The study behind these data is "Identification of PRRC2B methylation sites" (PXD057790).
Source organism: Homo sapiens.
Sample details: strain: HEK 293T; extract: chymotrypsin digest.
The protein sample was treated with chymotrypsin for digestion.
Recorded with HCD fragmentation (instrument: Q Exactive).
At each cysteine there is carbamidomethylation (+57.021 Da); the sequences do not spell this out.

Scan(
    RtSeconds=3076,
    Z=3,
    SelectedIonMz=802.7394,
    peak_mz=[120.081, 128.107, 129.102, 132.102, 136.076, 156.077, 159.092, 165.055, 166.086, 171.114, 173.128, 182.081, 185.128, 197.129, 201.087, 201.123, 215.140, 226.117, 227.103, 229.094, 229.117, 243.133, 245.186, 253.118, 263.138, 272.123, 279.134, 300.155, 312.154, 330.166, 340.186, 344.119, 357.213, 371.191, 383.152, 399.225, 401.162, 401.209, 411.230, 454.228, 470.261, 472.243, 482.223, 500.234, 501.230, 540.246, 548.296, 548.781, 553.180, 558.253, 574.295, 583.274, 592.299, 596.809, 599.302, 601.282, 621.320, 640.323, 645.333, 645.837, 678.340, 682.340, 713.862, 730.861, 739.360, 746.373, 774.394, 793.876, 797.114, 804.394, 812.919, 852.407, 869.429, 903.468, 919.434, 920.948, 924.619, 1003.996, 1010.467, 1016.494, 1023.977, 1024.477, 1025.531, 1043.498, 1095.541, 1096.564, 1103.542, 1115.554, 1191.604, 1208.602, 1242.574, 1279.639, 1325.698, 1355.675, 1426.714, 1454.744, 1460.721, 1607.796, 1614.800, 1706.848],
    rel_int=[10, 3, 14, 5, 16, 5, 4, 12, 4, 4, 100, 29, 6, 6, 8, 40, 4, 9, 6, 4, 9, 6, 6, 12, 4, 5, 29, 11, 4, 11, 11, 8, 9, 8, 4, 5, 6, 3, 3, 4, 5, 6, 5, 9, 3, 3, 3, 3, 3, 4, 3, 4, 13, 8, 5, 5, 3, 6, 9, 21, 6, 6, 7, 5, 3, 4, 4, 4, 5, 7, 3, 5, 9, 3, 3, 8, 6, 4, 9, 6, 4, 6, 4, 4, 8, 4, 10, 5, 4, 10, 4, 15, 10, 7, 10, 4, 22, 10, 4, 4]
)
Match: TVEAAEVVFPNGKSHTFPELAY
Assignment confidence: confident, 99%
PTMs: none | Elemental formula: C111H164N26O34 | Calculated monoisotopic mass: 2405.1903 Da | Share of listed intensity explained: 51% | Bond coverage: 14 of 21 | Protein match: Phenylalanine--tRNA ligase beta subunit (FARSB, Q9NSD9) | Observed mass: 2405.196 Da | Stretches of unproven order: T1-V2, N11-G12, K13-T16, P18-L20
Annotated peaks: {"182.081": "y1", "253.118": "y2", "592.299": "y5", "739.360": "y6", "596.809": "y10(2+)", "682.340": "y12(2+)", "1460.721": "y13", "730.861": "y13(2+)", "1607.796": "y14", "804.394": "y14(2+)", "1706.848": "y15", "903.468": "y16(2+)", "1103.542": "y20(2+)", "201.123": "b2", "330.166": "b3", "401.209": "b4", "472.243": "b5", "601.282": "b6", "574.295": "y5-H2O", "312.154": "b3-H2O", "454.228": "b5-H2O", "583.274": "b6-H2O", "1025.531": "b10-H2O", "173.128": "a2", "185.128": "internal LA", "201.087": "internal EA", "215.140": "internal EL-CO", "227.103": "internal PE", "229.117": "internal VE", "243.133": "internal EL", "272.123": "internal EAA", "300.155": "internal VEA", "340.186": "internal PEL", "371.191": "internal VEAA", "399.225": "internal AEVV", "120.081": "imm(F)", "136.076": "imm(Y)"}